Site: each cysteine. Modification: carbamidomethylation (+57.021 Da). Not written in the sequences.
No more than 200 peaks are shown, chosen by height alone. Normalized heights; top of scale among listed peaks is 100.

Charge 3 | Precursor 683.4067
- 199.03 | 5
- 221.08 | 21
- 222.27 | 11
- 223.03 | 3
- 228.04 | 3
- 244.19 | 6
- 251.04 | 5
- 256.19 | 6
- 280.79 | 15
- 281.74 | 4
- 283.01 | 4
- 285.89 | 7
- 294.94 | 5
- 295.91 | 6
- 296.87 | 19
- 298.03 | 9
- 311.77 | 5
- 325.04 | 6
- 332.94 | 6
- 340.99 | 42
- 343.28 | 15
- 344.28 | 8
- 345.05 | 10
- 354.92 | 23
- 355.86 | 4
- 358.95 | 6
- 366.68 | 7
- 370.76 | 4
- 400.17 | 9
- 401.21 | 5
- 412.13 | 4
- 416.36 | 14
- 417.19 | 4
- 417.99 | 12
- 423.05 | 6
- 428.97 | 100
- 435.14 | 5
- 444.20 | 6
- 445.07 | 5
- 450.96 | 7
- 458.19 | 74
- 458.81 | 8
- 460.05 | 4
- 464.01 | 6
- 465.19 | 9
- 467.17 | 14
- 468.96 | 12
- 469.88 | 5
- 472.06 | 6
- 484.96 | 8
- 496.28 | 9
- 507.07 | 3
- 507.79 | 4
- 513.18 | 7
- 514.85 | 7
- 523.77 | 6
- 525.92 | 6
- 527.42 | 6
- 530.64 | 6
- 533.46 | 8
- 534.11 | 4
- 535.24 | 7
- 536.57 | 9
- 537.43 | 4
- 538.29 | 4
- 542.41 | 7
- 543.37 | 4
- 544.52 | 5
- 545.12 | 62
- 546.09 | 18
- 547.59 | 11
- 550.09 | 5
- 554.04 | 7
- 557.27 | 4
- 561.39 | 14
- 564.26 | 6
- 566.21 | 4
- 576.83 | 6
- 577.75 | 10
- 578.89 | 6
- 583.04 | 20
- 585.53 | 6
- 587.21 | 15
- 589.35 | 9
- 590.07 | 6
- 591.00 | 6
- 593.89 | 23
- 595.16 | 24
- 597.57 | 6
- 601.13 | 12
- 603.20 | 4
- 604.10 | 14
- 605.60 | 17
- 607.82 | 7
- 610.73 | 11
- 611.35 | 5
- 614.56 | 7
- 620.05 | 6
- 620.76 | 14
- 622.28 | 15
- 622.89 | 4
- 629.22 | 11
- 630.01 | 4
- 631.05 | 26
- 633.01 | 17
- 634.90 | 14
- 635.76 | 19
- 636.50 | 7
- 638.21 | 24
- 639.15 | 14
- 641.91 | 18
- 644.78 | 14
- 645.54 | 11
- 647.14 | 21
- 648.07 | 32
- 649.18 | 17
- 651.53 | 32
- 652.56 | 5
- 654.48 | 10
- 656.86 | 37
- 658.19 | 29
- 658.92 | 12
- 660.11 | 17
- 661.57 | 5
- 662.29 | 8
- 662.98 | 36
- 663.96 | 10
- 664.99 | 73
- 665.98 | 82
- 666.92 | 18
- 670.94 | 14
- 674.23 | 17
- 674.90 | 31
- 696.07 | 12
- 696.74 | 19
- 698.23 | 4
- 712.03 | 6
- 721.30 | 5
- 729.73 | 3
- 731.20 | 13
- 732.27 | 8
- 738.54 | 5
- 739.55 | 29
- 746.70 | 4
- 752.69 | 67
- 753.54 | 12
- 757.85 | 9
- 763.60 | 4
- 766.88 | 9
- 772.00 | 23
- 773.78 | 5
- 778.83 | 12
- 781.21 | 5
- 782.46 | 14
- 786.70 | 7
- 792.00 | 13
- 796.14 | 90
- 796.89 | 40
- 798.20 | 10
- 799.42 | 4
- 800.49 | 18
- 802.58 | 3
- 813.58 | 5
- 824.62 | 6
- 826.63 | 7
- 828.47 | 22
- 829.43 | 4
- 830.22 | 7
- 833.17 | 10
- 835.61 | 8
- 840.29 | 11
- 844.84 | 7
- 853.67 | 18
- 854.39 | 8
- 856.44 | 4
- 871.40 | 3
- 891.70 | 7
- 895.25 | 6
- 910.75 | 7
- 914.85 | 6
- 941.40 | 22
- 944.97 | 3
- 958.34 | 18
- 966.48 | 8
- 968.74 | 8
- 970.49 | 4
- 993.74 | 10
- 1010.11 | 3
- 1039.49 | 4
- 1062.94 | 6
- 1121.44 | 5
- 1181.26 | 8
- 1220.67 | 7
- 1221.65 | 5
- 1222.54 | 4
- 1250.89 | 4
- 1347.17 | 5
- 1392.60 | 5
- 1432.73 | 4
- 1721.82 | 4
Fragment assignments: y3+ or b7++ (343.28); b4+ (444.20); y4+ (458.19); y5+ (545.12); y5+ isotope (546.09); b5+ (557.27); b11++ (561.39); y11++ (577.75); b12++ (610.73); y6+ (658.19); b14++ (696.07); b15++ (752.69); b16++ (796.14); b8+ (798.20); y8+ (828.47); y8+ isotope (829.43); b17++ (853.67); b12+ (1220.67); b12+ isotope (1221.65)
Peptide candidates: {"KVTDLGAIPLLVGLLSDPAR": "very strong"}
Molecular formula: C93H162N24O27 | Error: -2.9 ppm | Explained intensity: 19% | From protein: Armadillo repeat-containing protein gudu (PIBRA_LOCUS12891, A0A9P0XJC6)

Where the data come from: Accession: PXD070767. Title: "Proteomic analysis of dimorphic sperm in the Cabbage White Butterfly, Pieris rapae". This one is from Pieris rapae rapae. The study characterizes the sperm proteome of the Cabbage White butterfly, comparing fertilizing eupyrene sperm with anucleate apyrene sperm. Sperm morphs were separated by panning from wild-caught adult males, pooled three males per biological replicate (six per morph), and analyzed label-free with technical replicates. Recorded for this sample: health: wild-caught adult male. Proteolysis: trypsin. For these measurements the instrument was Orbitrap Fusion Lumos and fragmentation was done by CID. Expect fragment mass errors of up to 0.5 m/z.